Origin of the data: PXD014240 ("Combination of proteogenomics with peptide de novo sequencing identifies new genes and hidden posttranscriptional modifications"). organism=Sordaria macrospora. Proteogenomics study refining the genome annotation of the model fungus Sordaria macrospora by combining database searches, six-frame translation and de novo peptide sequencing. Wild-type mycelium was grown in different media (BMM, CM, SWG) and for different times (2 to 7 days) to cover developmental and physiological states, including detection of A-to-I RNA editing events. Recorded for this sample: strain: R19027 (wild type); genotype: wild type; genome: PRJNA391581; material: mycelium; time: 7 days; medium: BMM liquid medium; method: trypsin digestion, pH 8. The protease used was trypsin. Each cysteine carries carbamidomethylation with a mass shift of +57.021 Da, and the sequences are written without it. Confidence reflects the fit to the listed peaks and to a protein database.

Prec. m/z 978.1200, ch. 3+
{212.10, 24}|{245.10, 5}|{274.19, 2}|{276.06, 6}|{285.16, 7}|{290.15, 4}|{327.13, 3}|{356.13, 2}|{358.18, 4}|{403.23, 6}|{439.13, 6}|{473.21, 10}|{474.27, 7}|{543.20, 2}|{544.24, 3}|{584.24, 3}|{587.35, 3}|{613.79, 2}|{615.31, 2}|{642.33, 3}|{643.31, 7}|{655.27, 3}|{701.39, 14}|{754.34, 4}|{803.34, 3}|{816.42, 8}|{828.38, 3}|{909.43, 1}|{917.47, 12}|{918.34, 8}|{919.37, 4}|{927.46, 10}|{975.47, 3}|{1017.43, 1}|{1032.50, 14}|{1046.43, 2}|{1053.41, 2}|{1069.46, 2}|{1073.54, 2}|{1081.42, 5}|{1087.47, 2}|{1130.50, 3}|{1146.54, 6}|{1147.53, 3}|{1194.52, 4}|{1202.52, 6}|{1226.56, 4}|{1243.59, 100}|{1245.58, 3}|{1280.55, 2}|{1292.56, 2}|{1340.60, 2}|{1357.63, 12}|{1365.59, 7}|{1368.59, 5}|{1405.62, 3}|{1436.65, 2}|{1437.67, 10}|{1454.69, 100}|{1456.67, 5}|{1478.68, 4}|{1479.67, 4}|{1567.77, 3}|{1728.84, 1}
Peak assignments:
| m/z | ion |
|---|---|
| 290.15 | y2 |
| 403.23 | y3 |
| 474.27 | y4 |
| 587.35 | y5 |
| 701.39 | y6 |
| 816.42 | y7 |
| 917.47 | y8 |
| 1032.50 | y9 |
| 1146.54 | y10 |
| 1243.59 | y11 |
| 1357.63 | y12 |
| 1454.69 | y13 |
| 1567.77 | y14 |
| 285.16 | b3 |
| 642.33 | b6 |
| 927.46 | b9 |
| 1202.52 | b11 |
| 1365.59 | b12 |
| 1226.56 | y11-NH3 |
| 613.79 | y11-NH3²⁺ |
| 1340.60 | y12-NH3 |
| 1437.67 | y13-NH3 |
| 212.10 | int. PN |
| 245.10 | int. PM[+15.9949] |
| 276.06 | int. CD |
| 327.13 | int. PND |
| 358.18 | int. PM[+15.9949]L |
| 439.13 | int. CDY |
| 473.21 | int. PM[+15.9949]LD |
| 543.20 | int. PNDTD |
| 544.24 | int. PM[+15.9949]LDA |
| 643.31 | int. PM[+15.9949]LDAV |
Putative peptide: GVQPM[+15.9949]LDAVCDYLPNPNDTDNLALDR
Estimated confidence: 0.99
Calculated mass: 2931.3379 Da | Explained intensity: 82% | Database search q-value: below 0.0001 | Protein: Elongation factor G, mitochondrial (MEF1, A0A8S9A0X7) | Precursor neutral mass: 2931.338 Da